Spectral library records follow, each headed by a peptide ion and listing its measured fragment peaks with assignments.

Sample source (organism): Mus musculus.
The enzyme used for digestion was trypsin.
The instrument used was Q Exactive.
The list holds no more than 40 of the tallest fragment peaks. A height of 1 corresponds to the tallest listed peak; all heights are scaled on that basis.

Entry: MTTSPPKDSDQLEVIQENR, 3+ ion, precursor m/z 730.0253
160.079, 0.43
171.077, 0.11
173.129, 0.14
175.119, 0.47 <y1>
177.102, 0.73
185.093, 0.13 <internal SP>
199.108, 0.17
201.124, 0.11
205.099, 0.46 <a2>
215.086, 0.27 <b2-H2O>
227.103, 0.31
230.114, 0.12
233.096, 0.32 <b2>
272.172, 0.43
289.161, 0.41 <y2>
316.132, 0.13 <b3-H2O>
356.145, 0.10
371.183, 0.12
403.161, 0.10 <b4-H2O>
418.203, 0.40 <y3>
511.231, 0.11
529.236, 0.17 <y4-NH3>
546.263, 0.71 <y4>
659.351, 1.00 <y5>
758.419, 0.89 <y6>
768.352, 0.53
847.401, 0.15
869.446, 0.11 <y7-H2O>
875.942, 0.17 <y15-NH3 2+>
881.436, 0.13
883.344, 0.30
884.449, 0.49 <y15 2+>
884.942, 0.58
887.463, 0.92 <y7>
927.414, 0.12 <b9-H2O>
1000.547, 0.13 <y8>
1010.494, 0.13
1011.492, 0.18
1060.474, 0.16 <b10>
1184.499, 0.13
How sure: 0.99

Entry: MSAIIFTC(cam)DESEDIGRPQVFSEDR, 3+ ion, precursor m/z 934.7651
201.069, 0.28 <b2-H2O>
204.086, 0.03
219.080, 0.15 <b2>
227.176, 0.05 <internal II>
261.161, 0.04 <internal IF>
272.106, 1.00 <b3-H2O>
272.158, 0.24
274.100, 0.05
290.117, 0.80 <b3>
290.147, 0.18 <y2>
375.206, 0.44 <a4>
385.193, 0.06 <b4-H2O>
385.244, 0.13 <internal SAII>
403.201, 0.30 <b4>
484.257, 0.05
595.801, 0.05 <y10 2+>
652.342, 0.75 <y11 2+>
709.855, 0.07 <y12 2+>
817.891, 0.15 <y14 2+>
882.411, 0.28 <y15 2+>
882.917, 0.43 <y15 2+ M+1>
939.924, 0.14 <y16 2+>
977.470, 0.30 <y8>
1019.943, 0.21 <y17 2+>
1070.472, 0.54 <y18 2+>
1129.601, 0.06
1135.003, 0.07 <y19-H2O 2+>
1144.004, 0.99 <y19 2+>
1192.030, 0.08 <y20-NH3 2+>
1200.551, 0.47 <y20 2+>
1201.045, 0.96 <y20 2+ M+1>
1257.086, 0.07 <b22 2+>
1292.607, 0.06 <y22 2+>
How sure: 0.99

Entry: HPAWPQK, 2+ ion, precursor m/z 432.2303
70.066, 0.46 <imm. P>
72.082, 0.04
74.061, 0.03
84.045, 0.06 <imm. Q-NH3>
84.081, 0.16 <imm. K-NH3>
86.097, 0.17
101.071, 0.04 <imm. Q>
110.072, 1.00 <imm. H>
115.087, 0.05
129.103, 0.24 <y1-H2O>
130.065, 0.02
130.087, 0.12 <y1-NH3>
138.067, 0.03
141.103, 0.04 <internal PA-CO>
147.113, 0.15 <y1>
159.092, 0.09 <imm. W>
169.098, 0.06 <internal PA>
173.092, 0.04
175.119, 0.04
201.087, 0.02
226.119, 0.14 <internal PQ>
235.119, 0.17 <b2>
240.134, 0.02
257.161, 0.03 <y2-H2O>
258.144, 0.05 <y2-NH3>
275.172, 0.02 <y2>
281.150, 0.08
288.146, 0.16 <b3-H2O>
306.157, 0.03 <b3>
337.189, 0.05
355.173, 0.05
363.701, 0.05 <y6 2+>
372.224, 0.29 <y3>
423.225, 0.04 <parent-H2O 2+>
446.230, 0.02
474.226, 0.05 <b4-H2O>
492.237, 0.10 <b4>
558.303, 0.05 <y4>
629.342, 0.03 <y5>
726.395, 0.06 <y6>
How sure: 0.99